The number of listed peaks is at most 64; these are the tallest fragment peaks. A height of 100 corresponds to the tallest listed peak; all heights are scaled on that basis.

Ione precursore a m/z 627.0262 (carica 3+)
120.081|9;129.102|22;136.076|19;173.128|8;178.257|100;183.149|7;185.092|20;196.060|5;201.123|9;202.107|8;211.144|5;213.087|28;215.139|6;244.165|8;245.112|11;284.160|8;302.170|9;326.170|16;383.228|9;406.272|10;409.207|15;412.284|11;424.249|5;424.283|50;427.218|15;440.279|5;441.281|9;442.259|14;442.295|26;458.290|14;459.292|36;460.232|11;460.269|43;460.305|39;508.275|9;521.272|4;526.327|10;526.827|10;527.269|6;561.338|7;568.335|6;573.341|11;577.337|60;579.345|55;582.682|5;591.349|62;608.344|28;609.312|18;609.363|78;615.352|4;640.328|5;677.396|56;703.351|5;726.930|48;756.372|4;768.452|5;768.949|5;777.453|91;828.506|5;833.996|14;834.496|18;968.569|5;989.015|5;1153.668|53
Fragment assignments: 129.102 y1-H2O | 185.092 a2 | 213.087 b2 | 244.165 y2 | 284.160 internal-TVT-H2O | 302.170 internal-TVT | 326.170 b3 | 409.207 b4-H2O | 427.218 b4 | 508.275 b5-H2O | 568.335 y10-H2O++ | 577.337 y10++ | 677.396 y12++ | 726.930 y13++ | 768.452 y14-H2O++ | 768.949 y14-H2O++ M+1 | 777.453 y14++ | 828.506 y7 | 833.996 y15++ | 834.496 y15++ M+1 | 1153.668 y10
Matches:
- DPITVTVPVEVSRKNPK, probable, 90%
PTMs: none | Formula: C83H143N23O26 | Mass error: -0.4 ppm | Intensity explained: 39% | From protein: Clusterin (CLU, P10909) | Location: 413-429 | Observed mass: 1878.057 Da | Residues the ladder does not order: D1-P2, T6-V7, P8-E10, V11-N15, P16-K17

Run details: Taxon: Homo sapiens. Conditions of this sample: material: brain tumor tissue; clinical group: medulloblastoma; extract: HLA class II immunoprecipitation (Tü39 and L243). Note that the peptides were measured with no protease digestion. Acquisition: HCD on Orbitrap Fusion Lumos.